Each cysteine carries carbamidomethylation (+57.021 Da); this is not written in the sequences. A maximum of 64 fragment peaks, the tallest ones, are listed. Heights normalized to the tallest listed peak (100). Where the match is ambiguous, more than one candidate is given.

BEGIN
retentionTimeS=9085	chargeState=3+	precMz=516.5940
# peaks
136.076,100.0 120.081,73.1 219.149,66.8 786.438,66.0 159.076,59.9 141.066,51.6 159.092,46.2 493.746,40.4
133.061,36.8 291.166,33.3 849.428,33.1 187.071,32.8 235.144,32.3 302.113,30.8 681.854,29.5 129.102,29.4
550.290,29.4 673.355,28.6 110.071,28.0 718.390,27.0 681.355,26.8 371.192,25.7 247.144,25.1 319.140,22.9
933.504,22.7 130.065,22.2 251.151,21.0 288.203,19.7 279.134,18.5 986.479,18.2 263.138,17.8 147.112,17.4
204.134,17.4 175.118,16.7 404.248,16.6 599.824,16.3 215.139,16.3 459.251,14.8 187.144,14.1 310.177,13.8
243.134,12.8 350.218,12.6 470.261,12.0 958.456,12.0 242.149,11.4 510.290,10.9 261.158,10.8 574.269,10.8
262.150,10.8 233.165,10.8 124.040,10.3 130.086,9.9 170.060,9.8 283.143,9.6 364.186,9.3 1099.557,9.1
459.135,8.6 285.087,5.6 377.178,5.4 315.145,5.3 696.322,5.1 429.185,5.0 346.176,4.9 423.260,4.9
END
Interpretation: GEYVLHMWQISGK, 0.99
Chemical formula: C71H106N18O19S; Error: -0.0 ppm; Intensity explained: 42%; Order not fixed by the main ion series: G1-E2, W8-Q9
Annotation: [(110.07, "imm(H)"), (129.10, "y1-H2O"), (130.09, "y1-NH3"), (136.08, "imm(Y)"), (147.11, "y1"), (159.08, "a2"), (159.09, "imm(W)"), (187.07, "b2"), (204.13, "y2"), (291.17, "y3"), (350.22, "VLH internal"), (404.25, "y4"), (493.75, "y8++"), (550.29, "y9++"), (599.82, "y10++"), (681.36, "y11++"), (681.85, "y11++ M+1"), (718.39, "y6"), (849.43, "y7"), (986.48, "y8")]

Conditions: Origin (species): Homo sapiens. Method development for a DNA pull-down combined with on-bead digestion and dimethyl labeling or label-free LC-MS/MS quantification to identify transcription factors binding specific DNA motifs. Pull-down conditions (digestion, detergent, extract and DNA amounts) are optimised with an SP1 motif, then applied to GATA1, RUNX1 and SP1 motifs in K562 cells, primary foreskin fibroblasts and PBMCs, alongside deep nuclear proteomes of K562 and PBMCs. Experimental condition: material: peripheral blood mononuclear cell nuclear extract; treatment: none (nuclear proteome); extract: nuclear extract, FASP digest; method: label-free, SAX fractionation; fraction: SAX pH 6. Peptides were produced with trypsin as the protease. Precursor fragmentation: HCD.